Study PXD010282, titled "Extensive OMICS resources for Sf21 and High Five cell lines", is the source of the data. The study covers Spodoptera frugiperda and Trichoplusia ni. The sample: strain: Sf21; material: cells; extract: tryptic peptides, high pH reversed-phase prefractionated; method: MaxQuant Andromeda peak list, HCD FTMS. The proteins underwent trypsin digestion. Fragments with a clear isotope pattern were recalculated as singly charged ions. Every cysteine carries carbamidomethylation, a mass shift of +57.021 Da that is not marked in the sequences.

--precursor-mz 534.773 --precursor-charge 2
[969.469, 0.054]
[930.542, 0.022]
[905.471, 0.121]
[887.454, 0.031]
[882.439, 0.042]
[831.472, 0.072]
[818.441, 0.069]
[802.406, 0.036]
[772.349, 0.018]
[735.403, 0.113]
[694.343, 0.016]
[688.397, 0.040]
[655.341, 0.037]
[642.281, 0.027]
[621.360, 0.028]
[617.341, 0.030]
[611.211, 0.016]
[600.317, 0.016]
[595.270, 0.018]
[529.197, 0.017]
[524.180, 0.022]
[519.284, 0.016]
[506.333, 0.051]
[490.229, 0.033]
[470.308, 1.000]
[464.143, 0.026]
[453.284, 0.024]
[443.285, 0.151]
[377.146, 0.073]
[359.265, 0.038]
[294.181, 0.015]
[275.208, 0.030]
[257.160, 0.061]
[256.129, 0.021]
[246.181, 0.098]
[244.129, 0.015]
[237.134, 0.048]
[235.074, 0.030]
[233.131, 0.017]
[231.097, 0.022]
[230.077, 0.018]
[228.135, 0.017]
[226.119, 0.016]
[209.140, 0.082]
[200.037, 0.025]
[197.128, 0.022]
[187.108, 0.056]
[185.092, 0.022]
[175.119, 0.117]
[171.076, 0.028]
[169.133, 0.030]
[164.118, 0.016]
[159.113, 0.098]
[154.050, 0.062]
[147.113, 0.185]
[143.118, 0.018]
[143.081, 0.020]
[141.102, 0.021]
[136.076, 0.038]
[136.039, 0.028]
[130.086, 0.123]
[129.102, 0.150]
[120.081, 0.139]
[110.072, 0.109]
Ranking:
* VSM[Oxidation]NDFIVK: 0.99
PTMs: oxidation on M3
Elemental formula: C47H77N11O15S
Monoisotopic mass: 1067.5321 Da
Explained intensity: 37%
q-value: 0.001
Fragment annotation: y1 = 147.113, y2 = 246.181, y3 = 359.265, y4 = 506.333, y5 = 621.360, y6 = 735.403, y7 = 882.439, y8 = 969.469, b2 = 187.108, y1-H2O = 129.102, y1-NH3 = 130.086, y7-CH4SO = 818.441, y8-CH4SO = 905.471, a2 = 159.113, int(NDF) = 377.146, int(SM[Oxidation]ND) = 464.143, int(NDFI) = 490.229, int(M[Oxidation]NDF) = 524.180, immonium F = 120.081